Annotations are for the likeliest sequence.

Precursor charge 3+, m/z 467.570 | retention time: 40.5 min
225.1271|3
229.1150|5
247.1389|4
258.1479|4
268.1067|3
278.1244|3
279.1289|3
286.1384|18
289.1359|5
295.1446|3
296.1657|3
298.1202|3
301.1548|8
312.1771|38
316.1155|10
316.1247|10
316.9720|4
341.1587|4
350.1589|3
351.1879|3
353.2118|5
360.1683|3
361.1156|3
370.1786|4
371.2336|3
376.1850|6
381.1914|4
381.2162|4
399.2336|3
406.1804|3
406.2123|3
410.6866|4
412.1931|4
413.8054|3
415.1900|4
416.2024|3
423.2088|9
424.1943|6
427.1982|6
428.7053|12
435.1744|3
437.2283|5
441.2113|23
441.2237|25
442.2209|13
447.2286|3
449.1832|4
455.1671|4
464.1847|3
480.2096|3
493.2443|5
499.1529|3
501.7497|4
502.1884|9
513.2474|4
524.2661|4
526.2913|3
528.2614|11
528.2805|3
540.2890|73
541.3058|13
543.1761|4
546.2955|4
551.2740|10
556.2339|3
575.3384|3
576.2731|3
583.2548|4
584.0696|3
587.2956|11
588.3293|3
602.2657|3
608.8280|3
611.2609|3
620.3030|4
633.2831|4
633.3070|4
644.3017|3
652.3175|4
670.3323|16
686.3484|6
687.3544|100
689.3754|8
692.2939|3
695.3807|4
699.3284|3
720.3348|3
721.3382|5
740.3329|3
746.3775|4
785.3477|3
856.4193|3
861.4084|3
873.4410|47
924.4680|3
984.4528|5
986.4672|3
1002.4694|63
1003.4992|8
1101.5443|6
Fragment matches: {"312.1771": "y2", "441.2237": "y3", "540.2890": "y4", "687.3544": "y5", "873.4410": "y6", "437.2283": "y6++", "1002.4694": "y7", "501.7497": "y7++", "1101.5443": "y8", "551.2740": "y8++", "644.3017": "y10++", "229.1150": "b2", "528.2614": "b5", "861.4084": "b7", "423.2088": "y3-H2O", "424.1943": "y3-NH3", "670.3323": "y5-NH3", "856.4193": "y6-NH3", "428.7053": "y6-NH3++", "984.4528": "y7-H2O", "381.2162": "b4-H2O", "286.1384": "int DAV", "376.1850": "int FVE", "513.2474": "int FVEH"}
First choice: LDAVEWFVEHR
Assignment confidence: very high, 99%
PTMs: none; Chemical formula: C65H93N17O18; Bond coverage: 9 of 10; Source protein: DNA mismatch repair protein MutS (mutS, Q9AC54); Species: Caulobacter vibrioides; Observed mass: 1399.688 Da; Order not fixed by the main ion series: H10-R11

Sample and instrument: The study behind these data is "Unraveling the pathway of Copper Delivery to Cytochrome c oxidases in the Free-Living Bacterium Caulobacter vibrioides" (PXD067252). The biological source of the sample is Caulobacter vibrioides NA1000. Digest: trypsin. Analysis was carried out on timsTOF Pro.